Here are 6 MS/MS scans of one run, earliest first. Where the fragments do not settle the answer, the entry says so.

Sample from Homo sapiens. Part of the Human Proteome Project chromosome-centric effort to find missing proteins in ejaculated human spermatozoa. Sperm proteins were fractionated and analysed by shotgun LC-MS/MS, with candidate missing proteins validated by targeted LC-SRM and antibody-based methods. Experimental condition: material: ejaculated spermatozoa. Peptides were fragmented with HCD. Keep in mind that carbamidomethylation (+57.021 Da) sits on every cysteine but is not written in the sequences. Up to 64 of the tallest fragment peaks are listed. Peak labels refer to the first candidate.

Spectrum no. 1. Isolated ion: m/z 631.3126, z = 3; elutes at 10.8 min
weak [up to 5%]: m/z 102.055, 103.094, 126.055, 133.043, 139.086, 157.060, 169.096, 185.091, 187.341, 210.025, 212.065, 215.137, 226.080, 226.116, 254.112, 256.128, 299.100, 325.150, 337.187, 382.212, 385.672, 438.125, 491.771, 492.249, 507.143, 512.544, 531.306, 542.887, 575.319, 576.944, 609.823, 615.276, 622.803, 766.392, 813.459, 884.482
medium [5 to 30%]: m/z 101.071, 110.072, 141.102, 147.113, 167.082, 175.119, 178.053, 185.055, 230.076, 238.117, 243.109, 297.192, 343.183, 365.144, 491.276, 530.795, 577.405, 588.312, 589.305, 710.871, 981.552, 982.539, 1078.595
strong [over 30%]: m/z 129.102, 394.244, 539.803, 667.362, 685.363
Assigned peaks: 175.12 (y1), 588.31 (y5), 685.36 (y6), 343.18 (y6^2), 813.46 (y7), 884.48 (y8), 981.55 (y9), 491.28 (y9^2), 1078.60 (y10), 539.80 (y10^2), 575.32 (y11^2), 667.36 (y13^2), 710.87 (y14^2), 230.08 (b2), 530.80 (y10-H2O^2), 609.82 (y12-H2O^2), 766.39 (y15-NH3^2), 212.07 (b2-H2O), 141.10 (int(AP-CO)), 167.08 (int(SP-H2O)), 169.10 (int(AP)), 185.09 (int(SP)), 238.12 (int(PSA-H2O)), 243.11 (int(NQ)), 256.13 (int(PSA)), 297.19 (int(PAK)), 337.19 (int(APPA)), 394.24 (int(PPAK)), 101.07 (imm. Q)
Possible identities:
1. N(deam)NNQSPSAPPAKPPSTQR (50%)
2. NN(deam)NQSPSAPPAKPPSTQR (45%)

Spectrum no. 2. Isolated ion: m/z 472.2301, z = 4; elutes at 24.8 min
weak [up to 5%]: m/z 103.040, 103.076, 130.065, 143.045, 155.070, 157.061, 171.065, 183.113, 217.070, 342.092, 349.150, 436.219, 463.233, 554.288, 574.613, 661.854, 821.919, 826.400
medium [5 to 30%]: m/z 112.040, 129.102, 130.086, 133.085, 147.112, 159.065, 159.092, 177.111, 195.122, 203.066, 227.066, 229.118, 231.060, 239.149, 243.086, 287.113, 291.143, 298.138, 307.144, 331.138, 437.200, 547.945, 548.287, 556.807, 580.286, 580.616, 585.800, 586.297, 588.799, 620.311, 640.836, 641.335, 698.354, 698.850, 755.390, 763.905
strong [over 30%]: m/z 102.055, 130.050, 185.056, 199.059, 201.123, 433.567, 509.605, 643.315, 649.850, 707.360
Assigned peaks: 147.11 (y1), 307.14 (y2), 463.23 (y4), 556.81 (y9^2), 649.85 (y10^2), 433.57 (y10^3), 707.36 (y11^2), 763.91 (y12^2), 509.61 (y12^3), 547.95 (y13^3), 586.30 (y14^3), 130.05 (b1), 129.10 (y1-H2O), 130.09 (y1-NH3), 826.40 (y7-NH3), 640.84 (y10-H2O^2), 641.34 (y10-NH3^2), 698.35 (y11-H2O^2), 698.85 (y11-NH3^2), 755.39 (y12-NH3^2), 227.07 (b2-H2O), 342.09 (b3-H2O), 102.06 (a1), 201.12 (int(DI-CO)), 203.07 (int(DD-CO)), 229.12 (int(DI)), 231.06 (int(DD)), 159.09 (imm. W)
Possible identities:
1. (ac)-SDDIDWLRSHRGVCK (99%)

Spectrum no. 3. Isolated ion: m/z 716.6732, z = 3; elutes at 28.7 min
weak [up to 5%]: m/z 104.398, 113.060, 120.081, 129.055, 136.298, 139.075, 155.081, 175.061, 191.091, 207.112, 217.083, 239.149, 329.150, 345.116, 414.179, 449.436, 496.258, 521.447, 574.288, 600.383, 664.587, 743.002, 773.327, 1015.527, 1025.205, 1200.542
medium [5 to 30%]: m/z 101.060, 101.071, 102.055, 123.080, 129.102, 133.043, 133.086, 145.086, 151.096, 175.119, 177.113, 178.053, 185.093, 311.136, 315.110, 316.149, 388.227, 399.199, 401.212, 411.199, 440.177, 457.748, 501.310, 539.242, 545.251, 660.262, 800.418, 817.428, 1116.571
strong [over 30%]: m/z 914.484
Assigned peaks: 175.12 (y1), 388.23 (y4), 501.31 (y5), 600.38 (y6), 817.43 (y8), 914.48 (y9), 457.75 (y9^2), 1015.53 (y10), 1116.57 (y11), 329.15 (b3), 773.33 (b7), 800.42 (y8-NH3), 311.14 (b3-H2O), 440.18 (b4-H2O), 539.24 (b5-H2O), 102.06 (a1), 155.08 (int(PG)), 217.08 (int(SE)), 315.11 (int(PGC)), 316.15 (int(EVS)), 414.18 (int(PGCV)), 101.07 (imm. Q), 133.04 (imm. C(cam))
Possible identities:
1. EAQEVSEVCTTPGCVIAAAR (99%)

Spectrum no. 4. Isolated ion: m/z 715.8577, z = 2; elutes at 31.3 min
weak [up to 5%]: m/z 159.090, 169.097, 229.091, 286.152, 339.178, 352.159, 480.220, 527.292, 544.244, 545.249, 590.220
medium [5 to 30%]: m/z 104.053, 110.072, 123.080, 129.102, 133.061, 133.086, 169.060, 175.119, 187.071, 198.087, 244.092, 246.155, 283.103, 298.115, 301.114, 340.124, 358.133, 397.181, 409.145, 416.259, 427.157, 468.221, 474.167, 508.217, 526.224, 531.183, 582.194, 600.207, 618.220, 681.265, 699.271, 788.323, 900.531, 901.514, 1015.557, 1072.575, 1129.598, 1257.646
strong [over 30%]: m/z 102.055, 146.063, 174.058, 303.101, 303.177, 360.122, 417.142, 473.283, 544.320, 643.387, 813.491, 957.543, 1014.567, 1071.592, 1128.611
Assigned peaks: 175.12 (y1), 246.16 (y2), 303.18 (y3), 416.26 (y4), 473.28 (y5), 544.32 (y6), 643.39 (y7), 813.49 (y9), 900.53 (y10), 957.54 (y11), 1014.57 (y12), 1071.59 (y13), 1128.61 (y14), 1257.65 (y15), 174.06 (b1), 303.10 (b2), 360.12 (b3), 417.14 (b4), 474.17 (b5), 531.18 (b6), 618.22 (b7), 788.32 (b9), 286.15 (y3-NH3), 527.29 (y6-NH3), 600.21 (b7-H2O), 699.27 (b8-H2O), 146.06 (a1), 590.22 (a7), 169.06 (int(EG-H2O)), 187.07 (int(EG)), 229.09 (int(GGGG)), 244.09 (int(EGG)), 301.11 (int(EGGG)), 102.06 (imm. E), 104.05 (imm. M)
Possible identities:
1. (ac)-MEGGGGSVAVAGLGAR (99%)

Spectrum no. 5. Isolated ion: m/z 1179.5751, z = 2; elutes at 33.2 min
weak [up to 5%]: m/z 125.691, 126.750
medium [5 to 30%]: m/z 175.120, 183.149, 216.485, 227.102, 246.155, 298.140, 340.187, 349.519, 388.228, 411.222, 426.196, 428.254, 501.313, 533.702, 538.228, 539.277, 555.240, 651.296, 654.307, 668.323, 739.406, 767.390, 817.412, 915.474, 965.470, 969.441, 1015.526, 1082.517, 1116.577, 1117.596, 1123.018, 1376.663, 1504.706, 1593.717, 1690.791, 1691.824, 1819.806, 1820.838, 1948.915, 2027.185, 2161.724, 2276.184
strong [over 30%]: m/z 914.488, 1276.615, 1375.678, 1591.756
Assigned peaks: 175.12 (y1), 246.16 (y2), 388.23 (y4), 501.31 (y5), 914.49 (y9), 1015.53 (y10), 1116.58 (y11), 1276.62 (y12), 1375.68 (y13), 1504.71 (y14), 1591.76 (y15), 1690.79 (y16), 1123.02 (y21^2), 340.19 (b3), 411.22 (b4), 539.28 (b5), 668.32 (b6), 767.39 (b7), 1082.52 (b10), 651.30 (b6-NH3), 965.47 (b9-H2O), 183.15 (a2), 227.10 (int(PE)), 298.14 (int(PEA)), 426.20 (int(PEAQ)), 555.24 (int(PEAQE)), 654.31 (int(PEAQEV))
Possible identities:
1. IPEAQEVSEVCTTPGCVIAAAR (99%)

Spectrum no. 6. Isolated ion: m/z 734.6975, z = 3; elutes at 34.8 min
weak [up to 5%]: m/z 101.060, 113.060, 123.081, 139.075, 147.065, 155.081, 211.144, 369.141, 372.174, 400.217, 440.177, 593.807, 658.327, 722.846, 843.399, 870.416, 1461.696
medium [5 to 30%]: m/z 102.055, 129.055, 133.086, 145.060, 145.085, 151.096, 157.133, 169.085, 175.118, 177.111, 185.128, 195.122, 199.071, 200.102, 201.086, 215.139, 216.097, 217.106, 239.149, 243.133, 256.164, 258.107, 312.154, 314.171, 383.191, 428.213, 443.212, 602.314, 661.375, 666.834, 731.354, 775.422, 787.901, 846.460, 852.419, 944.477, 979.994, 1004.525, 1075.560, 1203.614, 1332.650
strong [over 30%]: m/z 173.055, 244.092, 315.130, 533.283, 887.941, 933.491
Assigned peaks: 175.12 (y1), 533.28 (y4), 661.38 (y5), 775.42 (y6), 846.46 (y7), 933.49 (y8), 1004.53 (y9), 1075.56 (y10), 1203.61 (y11), 602.31 (y11^2), 1332.65 (y12), 666.83 (y12^2), 1461.70 (y13), 731.35 (y13^2), 787.90 (y14^2), 852.42 (y15^2), 887.94 (y16^2), 944.48 (y17^2), 979.99 (y18^2), 173.06 (b2), 244.09 (b3), 315.13 (b4), 428.21 (b5), 870.42 (b9), 593.81 (y11-NH3^2), 658.33 (y12-NH3^2), 722.85 (y13-NH3^2), 145.06 (a2), 216.10 (a3), 400.22 (a5), 157.13 (int(AL-CO)), 185.13 (int(AL)), 200.10 (int(QA)), 201.09 (int(AE)), 215.14 (int(EL-CO)), 243.13 (int(EL)), 256.16 (int(AAL)), 258.11 (int(EQ)), 314.17 (int(LAE)), 372.17 (int(ELE)), 443.21 (int(AELE)), 102.06 (imm. E)
Possible identities:
1. DGAALAELEEQAASANKPNFR (99%)